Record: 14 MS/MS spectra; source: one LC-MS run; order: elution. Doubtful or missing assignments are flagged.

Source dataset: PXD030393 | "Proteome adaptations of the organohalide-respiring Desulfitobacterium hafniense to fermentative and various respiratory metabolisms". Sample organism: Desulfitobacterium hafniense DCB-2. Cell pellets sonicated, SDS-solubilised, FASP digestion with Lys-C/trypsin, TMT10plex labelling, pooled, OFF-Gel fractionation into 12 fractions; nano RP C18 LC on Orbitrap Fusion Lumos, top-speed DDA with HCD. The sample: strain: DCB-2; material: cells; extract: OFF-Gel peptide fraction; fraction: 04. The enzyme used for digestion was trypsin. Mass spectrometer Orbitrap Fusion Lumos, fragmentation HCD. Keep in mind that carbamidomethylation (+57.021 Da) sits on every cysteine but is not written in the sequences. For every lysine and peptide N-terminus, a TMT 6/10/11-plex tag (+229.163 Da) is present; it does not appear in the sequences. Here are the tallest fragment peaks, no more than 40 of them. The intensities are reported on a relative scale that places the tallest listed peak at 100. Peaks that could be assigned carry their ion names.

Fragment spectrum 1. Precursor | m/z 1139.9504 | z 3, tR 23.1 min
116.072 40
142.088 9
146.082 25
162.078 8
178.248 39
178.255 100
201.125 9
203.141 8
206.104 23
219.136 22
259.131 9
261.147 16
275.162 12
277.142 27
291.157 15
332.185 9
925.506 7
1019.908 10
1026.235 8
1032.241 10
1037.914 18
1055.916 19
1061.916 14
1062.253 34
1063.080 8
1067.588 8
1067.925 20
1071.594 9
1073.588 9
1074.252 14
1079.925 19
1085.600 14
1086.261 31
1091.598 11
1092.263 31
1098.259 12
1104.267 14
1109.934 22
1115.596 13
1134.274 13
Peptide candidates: unknown

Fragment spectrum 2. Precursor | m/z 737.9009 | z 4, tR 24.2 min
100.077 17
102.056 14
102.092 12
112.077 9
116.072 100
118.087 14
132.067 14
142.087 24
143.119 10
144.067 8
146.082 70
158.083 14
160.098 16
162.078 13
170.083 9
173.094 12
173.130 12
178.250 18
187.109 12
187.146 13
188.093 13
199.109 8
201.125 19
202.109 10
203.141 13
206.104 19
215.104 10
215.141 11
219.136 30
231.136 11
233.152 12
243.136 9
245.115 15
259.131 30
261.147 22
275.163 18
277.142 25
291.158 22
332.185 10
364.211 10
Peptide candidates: not identified

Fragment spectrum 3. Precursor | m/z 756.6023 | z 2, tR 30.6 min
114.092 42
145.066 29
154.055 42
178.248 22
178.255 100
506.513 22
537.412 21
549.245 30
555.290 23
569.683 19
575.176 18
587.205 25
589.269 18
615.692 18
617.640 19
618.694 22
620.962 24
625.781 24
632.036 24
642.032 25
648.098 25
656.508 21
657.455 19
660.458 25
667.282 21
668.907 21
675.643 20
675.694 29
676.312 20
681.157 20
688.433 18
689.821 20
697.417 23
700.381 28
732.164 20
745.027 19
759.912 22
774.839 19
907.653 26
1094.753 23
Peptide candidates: no confident match

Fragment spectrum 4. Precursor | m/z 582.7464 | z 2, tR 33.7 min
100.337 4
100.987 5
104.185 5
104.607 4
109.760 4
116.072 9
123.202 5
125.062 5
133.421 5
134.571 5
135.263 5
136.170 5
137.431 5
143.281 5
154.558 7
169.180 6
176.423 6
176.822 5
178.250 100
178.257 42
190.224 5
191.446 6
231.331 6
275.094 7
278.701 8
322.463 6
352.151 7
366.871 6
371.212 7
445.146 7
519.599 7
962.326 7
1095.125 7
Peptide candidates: no peptide assigned

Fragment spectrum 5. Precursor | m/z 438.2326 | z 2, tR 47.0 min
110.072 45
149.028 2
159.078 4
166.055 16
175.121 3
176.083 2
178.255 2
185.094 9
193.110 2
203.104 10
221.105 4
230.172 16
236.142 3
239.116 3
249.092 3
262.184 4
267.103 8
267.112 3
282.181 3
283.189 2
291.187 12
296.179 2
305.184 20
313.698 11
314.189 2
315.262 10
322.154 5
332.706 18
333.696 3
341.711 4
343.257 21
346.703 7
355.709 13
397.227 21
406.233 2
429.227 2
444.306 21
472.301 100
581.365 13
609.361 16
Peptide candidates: unassigned

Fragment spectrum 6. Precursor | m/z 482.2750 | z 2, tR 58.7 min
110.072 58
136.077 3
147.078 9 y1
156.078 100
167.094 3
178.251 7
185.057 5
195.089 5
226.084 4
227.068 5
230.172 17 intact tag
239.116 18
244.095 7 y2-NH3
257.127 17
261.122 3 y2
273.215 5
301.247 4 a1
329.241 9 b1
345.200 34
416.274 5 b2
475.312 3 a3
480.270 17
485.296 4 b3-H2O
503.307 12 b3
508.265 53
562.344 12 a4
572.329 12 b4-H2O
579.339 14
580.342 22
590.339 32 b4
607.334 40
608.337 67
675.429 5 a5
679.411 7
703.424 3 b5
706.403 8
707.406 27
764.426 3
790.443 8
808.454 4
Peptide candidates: {"VSSSINQ": "90%"}
Elemental formula: C37[13C]4H71N10[15N]O15 | Theoretical neutral mass: 962.5236 Da | Precursor mass error: +12.3 ppm | Share of listed intensity explained: 21% | Backbone bonds with an ion: 6 of 6 | Order not fixed by the main ion series: none

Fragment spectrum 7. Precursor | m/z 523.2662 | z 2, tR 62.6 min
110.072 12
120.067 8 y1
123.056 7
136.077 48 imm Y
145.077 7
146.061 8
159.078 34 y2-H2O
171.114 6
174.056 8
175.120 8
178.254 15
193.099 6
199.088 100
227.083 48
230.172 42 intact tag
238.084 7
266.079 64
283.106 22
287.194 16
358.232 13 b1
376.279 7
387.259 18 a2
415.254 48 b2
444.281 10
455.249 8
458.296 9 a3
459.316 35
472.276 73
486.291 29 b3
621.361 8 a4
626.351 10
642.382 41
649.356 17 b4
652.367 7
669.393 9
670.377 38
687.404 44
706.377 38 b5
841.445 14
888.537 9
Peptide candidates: {"QGAYGYGT": "85%"}
Elemental formula: C44[13C]4H69N10[15N]O15 | Theoretical neutral mass: 1044.5079 Da | Precursor mass error: +9.5 ppm | Share of listed intensity explained: 33% | Backbone bonds with an ion: 6 of 7 | Order not fixed by the main ion series: Y6-G7

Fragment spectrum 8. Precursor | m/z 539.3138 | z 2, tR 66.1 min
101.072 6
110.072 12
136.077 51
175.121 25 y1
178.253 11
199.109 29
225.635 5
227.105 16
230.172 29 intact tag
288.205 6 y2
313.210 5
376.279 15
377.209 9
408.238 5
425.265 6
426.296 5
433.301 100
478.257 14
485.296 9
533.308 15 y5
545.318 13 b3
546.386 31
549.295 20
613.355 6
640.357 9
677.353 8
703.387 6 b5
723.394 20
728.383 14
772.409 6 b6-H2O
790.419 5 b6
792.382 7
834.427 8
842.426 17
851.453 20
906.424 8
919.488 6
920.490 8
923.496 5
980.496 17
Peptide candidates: {"SLDASSLR": "70%"}

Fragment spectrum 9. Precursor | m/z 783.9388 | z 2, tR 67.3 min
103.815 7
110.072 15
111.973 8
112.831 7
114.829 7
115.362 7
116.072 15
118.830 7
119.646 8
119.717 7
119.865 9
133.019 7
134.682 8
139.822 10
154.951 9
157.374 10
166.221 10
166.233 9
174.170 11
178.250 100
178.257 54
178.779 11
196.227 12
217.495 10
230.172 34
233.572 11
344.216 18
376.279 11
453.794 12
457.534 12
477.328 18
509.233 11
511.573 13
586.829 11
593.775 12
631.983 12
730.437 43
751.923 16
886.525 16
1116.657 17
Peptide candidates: unassigned

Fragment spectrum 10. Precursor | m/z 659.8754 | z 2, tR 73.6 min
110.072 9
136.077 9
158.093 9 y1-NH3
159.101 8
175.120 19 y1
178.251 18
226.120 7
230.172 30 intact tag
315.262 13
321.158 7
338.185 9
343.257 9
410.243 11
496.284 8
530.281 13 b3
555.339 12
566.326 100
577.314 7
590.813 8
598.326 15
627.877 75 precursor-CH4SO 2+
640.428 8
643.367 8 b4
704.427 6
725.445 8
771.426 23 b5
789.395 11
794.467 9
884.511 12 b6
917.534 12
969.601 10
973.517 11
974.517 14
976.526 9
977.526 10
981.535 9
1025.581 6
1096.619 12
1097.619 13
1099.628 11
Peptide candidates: {"GENIQLIM[+15.9949]R": "75%"}

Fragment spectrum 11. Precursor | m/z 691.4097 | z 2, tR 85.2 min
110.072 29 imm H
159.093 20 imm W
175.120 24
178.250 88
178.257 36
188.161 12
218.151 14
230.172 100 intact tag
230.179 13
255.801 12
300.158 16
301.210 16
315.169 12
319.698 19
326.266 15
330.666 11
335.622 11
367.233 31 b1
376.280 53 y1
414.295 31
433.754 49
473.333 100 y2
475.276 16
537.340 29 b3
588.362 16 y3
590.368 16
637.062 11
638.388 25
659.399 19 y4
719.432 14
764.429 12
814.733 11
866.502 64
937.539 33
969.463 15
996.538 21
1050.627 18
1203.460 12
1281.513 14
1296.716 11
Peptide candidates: {"HLGWADPK": "80%"}

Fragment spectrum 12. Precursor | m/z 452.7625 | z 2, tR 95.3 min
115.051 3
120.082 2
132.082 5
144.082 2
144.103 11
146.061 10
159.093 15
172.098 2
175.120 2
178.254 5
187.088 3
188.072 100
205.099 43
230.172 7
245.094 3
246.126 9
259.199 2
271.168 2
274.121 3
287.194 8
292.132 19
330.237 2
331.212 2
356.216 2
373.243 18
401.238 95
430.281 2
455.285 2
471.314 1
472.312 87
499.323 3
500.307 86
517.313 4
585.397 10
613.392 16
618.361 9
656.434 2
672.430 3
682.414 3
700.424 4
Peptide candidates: none found

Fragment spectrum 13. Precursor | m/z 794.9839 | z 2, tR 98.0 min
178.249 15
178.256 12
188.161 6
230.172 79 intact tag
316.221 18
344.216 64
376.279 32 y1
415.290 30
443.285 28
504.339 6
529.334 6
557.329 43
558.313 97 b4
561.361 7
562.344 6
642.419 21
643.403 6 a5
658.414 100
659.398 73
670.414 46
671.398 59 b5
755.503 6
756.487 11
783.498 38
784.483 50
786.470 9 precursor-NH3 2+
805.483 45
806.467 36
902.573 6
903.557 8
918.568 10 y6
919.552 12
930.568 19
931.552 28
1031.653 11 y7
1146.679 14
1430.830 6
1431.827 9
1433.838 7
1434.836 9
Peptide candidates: {"GAAELTGVVWK": "50%"}

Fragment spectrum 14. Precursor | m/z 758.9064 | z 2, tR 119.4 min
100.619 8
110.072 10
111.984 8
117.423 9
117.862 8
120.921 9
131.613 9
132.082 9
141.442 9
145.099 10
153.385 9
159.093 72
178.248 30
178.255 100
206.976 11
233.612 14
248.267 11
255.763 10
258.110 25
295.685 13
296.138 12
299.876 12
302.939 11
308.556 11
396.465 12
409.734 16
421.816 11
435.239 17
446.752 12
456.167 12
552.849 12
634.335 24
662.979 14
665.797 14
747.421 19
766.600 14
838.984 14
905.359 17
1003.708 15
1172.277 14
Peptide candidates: unidentified